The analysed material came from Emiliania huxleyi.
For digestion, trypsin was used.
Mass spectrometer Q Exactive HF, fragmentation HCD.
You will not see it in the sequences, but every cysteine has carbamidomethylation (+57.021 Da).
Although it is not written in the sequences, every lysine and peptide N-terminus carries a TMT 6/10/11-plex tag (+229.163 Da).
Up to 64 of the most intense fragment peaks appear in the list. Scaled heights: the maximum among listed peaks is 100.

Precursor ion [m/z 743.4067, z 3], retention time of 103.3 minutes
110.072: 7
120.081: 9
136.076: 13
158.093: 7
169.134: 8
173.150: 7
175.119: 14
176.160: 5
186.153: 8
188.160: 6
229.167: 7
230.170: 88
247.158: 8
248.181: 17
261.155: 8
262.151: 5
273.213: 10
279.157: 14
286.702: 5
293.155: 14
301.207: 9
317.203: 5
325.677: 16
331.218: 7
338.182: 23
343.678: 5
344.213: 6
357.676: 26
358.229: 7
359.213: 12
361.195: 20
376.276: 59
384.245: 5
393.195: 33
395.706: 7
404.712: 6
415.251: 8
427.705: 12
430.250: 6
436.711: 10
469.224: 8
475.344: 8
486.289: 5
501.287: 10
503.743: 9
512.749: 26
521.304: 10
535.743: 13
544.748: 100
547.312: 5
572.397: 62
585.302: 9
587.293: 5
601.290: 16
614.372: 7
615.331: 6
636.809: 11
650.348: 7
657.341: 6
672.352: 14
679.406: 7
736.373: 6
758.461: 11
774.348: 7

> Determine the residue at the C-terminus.
It is lysine (K).

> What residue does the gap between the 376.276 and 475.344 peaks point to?
The peaks are 99.068 apart, matching valine (V) with residue mass 99.068.

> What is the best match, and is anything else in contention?
M[Oxidation]AHEASTDLAVVGEPVK
Probability correct: 99%
Not ruled out: nothing close

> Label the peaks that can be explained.
376.276 -> y1, 475.344 -> y2, 572.397 -> y3, 286.702 -> y3²⁺, 758.461 -> y5, 585.302 -> b3, 293.155 -> b3²⁺, 357.676 -> b4²⁺, 393.195 -> b5²⁺, 436.711 -> b6²⁺, 544.748 -> b8²⁺, 601.290 -> b9²⁺, 636.809 -> b10²⁺, 384.245 -> b2-CH4SO, 521.304 -> b3-CH4SO, 650.348 -> b4-CH4SO, 427.705 -> b6-H2O²⁺, 535.743 -> b8-H2O²⁺, 110.072 -> imm H, 230.170 -> tag ion

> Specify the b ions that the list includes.
b3, b4, b5, b6, b8, b9 and b10.

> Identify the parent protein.
Diaminopimelate decarboxylase (EHUX00137_LOCUS9586, A0A7S3RWT4), residues 292 to 308 (other genes whose proteins hold it: 1).